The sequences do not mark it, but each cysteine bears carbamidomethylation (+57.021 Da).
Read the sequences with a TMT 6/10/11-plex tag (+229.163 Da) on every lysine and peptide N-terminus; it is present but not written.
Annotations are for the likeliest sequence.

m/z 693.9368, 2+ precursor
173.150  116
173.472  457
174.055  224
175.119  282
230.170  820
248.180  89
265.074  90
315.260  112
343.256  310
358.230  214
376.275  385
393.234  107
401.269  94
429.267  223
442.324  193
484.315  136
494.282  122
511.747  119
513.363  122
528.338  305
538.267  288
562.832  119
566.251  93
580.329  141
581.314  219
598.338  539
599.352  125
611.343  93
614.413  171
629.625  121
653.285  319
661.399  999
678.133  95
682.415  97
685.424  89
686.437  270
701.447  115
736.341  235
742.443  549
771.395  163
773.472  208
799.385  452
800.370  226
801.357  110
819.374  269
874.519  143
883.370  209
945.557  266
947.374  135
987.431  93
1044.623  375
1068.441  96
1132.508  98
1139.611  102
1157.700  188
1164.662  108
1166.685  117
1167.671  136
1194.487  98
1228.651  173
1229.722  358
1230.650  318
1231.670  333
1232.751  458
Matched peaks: 230.170 (whole tag), 315.260 (a1), 343.256 (b1), 376.275 (y1), 442.324 (b2), 513.363 (b3), 614.413 (b4), 685.424 (parent-NH3^2), 686.437 (y4), 701.447 (b5), 773.472 (y5), 874.519 (y6), 945.557 (y7), 1044.623 (y8)
Best candidate: IVATSPNVK
Probability correct: 0.90
Modifications: only the fixed ones | Chemical formula: C57[13C]8H113N13[15N]2O17 | Calculated monoisotopic mass: 1385.8648 Da | Mass error: -4.1 ppm | Cleavages seen: 6 of 8 | Species: Chlamydomonas reinhardtii | Order not fixed by the main ion series: P6-V8

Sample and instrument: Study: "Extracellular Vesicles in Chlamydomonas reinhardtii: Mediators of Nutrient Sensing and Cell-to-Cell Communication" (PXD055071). organism=Chlamydomonas reinhardtii. Sample conditions: material: extracellular vesicles from culture medium. The digesting enzyme was trypsin. Which instrument and fragmentation? Orbitrap Fusion and HCD.